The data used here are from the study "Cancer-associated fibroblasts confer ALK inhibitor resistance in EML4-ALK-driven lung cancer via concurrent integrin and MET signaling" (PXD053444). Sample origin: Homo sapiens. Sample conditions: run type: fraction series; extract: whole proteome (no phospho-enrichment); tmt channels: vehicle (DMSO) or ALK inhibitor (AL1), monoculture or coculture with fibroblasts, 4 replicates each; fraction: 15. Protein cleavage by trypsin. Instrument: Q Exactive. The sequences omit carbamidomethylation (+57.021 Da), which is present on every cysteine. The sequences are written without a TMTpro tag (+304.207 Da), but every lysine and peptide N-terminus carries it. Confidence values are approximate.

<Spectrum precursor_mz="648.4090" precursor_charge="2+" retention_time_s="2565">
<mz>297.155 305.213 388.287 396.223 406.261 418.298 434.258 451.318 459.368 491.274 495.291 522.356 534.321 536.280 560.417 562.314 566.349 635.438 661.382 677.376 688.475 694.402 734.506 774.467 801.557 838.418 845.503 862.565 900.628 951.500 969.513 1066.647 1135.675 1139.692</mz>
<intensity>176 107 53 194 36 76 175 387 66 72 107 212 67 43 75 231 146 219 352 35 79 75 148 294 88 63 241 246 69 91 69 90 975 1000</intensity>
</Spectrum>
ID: EGAVLAK
P(correct): 90%
Modified residues: only the fixed ones; Formula: C46[13C]14H104N10[15N]4O16; Calculated monoisotopic mass: 1294.8106 Da; Precursor error: -5.5 ppm; Intensity explained: 44%; Bond coverage: 6 of 6; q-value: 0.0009; Species: Homo sapiens; Measured neutral mass: 1294.803 Da
Identified fragments: 451.318: y1, 522.356: y2, 635.438: y3, 734.506: y4, 862.565: y6, 434.258: b1, 491.274: b2, 562.314: b3, 661.382: b4, 774.467: b5, 845.503: b6, 406.261: a1, 534.321: a3, 305.213: cleaved tag